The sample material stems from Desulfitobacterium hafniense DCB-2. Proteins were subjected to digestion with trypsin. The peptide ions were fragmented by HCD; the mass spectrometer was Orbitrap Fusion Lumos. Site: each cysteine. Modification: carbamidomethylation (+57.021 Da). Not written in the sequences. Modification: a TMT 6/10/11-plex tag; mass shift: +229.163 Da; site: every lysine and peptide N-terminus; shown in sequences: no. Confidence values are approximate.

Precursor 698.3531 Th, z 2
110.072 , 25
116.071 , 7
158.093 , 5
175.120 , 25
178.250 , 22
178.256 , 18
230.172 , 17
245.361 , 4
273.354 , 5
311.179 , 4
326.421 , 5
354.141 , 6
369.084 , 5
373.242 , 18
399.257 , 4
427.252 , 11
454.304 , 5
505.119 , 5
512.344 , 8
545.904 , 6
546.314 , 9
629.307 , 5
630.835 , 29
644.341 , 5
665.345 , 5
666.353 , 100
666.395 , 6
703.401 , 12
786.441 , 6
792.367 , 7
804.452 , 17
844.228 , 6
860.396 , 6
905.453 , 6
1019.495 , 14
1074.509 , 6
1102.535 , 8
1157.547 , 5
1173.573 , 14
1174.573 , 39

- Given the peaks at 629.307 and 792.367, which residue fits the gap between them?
  Between the peaks lies a gap of 163.060, matching tyrosine (Y), for which the residue mass is 163.063.

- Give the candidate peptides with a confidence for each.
  M[+15.9949]NIYTHSER
Reliability: 0.99

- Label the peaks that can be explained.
  imm H: 110.072
y(1)-NH3: 158.093
y(1): 175.120
whole tag: 230.172
b(2)-CH4SO: 427.252
y(5): 629.307
parent-CH4SO²⁺: 666.353
b(4)-CH4SO: 703.401
y(6): 792.367
b(5)-CH4SO: 804.452
y(7): 905.453
y(8): 1019.495

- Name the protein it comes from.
  Sulfur carrier protein FdhD (fdhD, B8FZL9), residues 254 to 262.

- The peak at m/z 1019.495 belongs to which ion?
  m/z 1019.495 is identified as y(8), representing the last 8 residues (NIYTHSER), charge 1+.